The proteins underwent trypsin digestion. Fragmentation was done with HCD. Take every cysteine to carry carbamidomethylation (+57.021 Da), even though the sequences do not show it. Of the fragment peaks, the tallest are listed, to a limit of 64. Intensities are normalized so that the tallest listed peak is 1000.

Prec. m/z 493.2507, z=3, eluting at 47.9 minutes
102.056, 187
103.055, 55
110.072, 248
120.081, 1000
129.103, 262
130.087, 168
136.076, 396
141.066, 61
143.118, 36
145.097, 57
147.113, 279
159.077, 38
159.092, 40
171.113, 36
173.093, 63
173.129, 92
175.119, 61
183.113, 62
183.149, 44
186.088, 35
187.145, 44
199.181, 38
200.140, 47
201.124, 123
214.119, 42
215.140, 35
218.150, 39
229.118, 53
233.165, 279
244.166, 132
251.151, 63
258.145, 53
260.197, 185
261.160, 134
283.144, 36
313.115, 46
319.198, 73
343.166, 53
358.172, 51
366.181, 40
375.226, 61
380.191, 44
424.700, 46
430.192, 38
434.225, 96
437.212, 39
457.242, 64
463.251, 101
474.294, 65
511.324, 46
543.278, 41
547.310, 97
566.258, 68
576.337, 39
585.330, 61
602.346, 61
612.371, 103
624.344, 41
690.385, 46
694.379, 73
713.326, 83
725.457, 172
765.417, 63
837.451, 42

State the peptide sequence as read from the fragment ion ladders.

The precursor at m/z 493.2507 with charge 3+ has a neutral mass of 1476.730 Da.

y series, reading in from the C-terminus, initial value water plus a proton (19.018):
y1 147.113: +128.095 = K
y2 260.197: +113.084 = L/I
y3 375.226: +115.029 = D
y4 474.294: +99.068 = V
y5 602.346: +128.052 = Q
y6 765.417: +163.071 = Y
Intact peptide (MH+) less the final y ion: 712.32 = a gap, left open

b fragments, read from the N-terminus, starting with one proton (1.007):
b(n) 437.212: +436.205 = a gap, left open
b(n) 566.258: +129.046 = E
b(n) 713.326: +147.068 = F

That gives [gap 436.205]EFYQVDLK; these steps do not settle the rest. L is written for L/I.

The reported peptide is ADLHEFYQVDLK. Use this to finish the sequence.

- ADLH: calculated 436.207, observed 436.205
The whole peptide comes to 1476.725 Da, against 1476.730 measured.

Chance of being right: 99%
Ion assignments: y1 (147.113); y2 (260.197); y3 (375.226); y4 (474.294); y5 (602.346); y6 (765.417); b4 (437.212); b5 (566.258); b6 (713.326); y1-18 (129.103); y1-17 (130.087); y5-17 (585.330); a2 (159.077); internal-DL-28 (201.124); internal-DL (229.118); internal-LH (251.151); internal-DLH (366.181); internal-LHE (380.191); Imm-E (102.056); Imm-H (110.072); Imm-F (120.081); Imm-Y (136.076)